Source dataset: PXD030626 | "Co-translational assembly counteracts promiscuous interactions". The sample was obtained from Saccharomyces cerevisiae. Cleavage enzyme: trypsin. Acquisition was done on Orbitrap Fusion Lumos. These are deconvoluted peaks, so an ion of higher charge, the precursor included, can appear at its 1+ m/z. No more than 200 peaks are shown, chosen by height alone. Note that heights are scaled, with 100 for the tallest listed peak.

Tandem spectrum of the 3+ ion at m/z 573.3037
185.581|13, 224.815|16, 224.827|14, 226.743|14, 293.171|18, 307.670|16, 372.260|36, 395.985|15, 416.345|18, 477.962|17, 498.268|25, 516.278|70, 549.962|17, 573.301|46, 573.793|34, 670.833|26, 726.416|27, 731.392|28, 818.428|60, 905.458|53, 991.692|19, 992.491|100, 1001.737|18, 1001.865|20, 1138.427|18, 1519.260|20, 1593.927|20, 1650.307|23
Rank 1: KQTASPLSSSTEEPKK [90%]
Mods: none; Chemical formula: C72H124N20O28; Mass error: -0.1 ppm; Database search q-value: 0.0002; Protein match: Cruciform DNA-recognizing protein 1 (CRP1, P38845); Residues: 436-451; Species: Saccharomyces cerevisiae; Measured neutral mass: 1716.889 Da; Residues the ladder does not order: K1-S5, P6-L7, T11-E13, P14-K16
Marked peaks: 372.26: y3, 498.27: b5-18, 516.28: b5, 573.30: p^3, 726.42: b7, 731.39: y6, 818.43: y7, 905.46: y8, 992.49: y9